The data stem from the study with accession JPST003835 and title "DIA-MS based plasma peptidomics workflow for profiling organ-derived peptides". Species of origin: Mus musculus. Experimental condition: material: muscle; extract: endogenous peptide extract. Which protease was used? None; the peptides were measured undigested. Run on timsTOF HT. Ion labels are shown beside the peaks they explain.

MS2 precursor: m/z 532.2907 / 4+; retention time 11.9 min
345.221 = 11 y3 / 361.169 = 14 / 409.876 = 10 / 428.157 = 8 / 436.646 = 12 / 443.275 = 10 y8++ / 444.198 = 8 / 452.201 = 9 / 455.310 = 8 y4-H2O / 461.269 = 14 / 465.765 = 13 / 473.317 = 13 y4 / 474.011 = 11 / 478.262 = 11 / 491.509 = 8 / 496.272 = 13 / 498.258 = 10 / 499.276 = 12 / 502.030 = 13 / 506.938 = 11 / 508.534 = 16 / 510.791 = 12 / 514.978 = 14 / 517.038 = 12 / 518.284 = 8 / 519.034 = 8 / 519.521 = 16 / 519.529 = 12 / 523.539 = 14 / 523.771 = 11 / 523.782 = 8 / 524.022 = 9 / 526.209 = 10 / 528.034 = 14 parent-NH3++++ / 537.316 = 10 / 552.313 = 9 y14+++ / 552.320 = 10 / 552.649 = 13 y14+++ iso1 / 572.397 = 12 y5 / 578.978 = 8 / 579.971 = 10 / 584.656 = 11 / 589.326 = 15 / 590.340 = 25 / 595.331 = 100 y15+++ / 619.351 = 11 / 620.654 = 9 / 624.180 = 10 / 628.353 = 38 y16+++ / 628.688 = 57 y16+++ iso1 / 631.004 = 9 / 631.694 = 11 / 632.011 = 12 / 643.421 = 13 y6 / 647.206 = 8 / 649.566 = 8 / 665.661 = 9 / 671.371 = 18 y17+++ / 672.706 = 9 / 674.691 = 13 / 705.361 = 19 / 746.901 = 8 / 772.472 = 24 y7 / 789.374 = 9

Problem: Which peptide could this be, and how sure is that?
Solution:
1) NEVENEQKRNIEAVKGLR 0.99

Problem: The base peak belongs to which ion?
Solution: m/z 595.331 is identified as y15+++, representing the last 15 residues (ENEQKRNIEAVKGLR), charge 3+.

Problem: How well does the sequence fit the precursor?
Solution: A theoretical m/z of 532.2883 puts the error at +4.6 ppm.

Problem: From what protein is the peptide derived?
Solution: Myosin-4 (Myh4, Q5SX39), residues 1828 to 1845 (shared; other genes: 1).